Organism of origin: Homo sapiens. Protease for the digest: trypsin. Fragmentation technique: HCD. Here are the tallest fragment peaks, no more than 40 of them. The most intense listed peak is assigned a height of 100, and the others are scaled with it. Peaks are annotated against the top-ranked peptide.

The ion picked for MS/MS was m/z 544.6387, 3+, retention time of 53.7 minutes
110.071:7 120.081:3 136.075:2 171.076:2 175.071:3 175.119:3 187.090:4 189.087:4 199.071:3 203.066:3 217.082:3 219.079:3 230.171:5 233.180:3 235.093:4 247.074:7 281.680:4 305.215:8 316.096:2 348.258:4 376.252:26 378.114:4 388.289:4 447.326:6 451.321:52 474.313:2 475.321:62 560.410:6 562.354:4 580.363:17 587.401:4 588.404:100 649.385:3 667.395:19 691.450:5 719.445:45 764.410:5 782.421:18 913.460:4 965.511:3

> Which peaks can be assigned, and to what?
588.404 is b3 | 475.321 is b2 | 451.321 is y1 | 719.445 is b4 | 376.252 is b1 | 667.395 is y3 | 782.421 is y4 | 580.363 is y2 | 305.215 is tag ion | 247.074 is internal MD | 560.410 is a3 | 447.326 is a2 | 764.410 is y4-H2O | 691.450 is a4 | 189.087 is internal SE-CO | 562.354 is y2-H2O | 913.460 is y5 | 348.258 is a1 | 281.680 is y2-H2O++ | 378.114 is internal MMD | 199.071 is internal SE-H2O | 203.066 is internal DS | 175.071 is internal DS-CO | 217.082 is internal SE | 965.511 is b6 | 219.079 is internal MD-CO | 649.385 is y3-H2O

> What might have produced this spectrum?
[TMTpro]-AVLMMDSEK[TMTpro], almost certain, 99%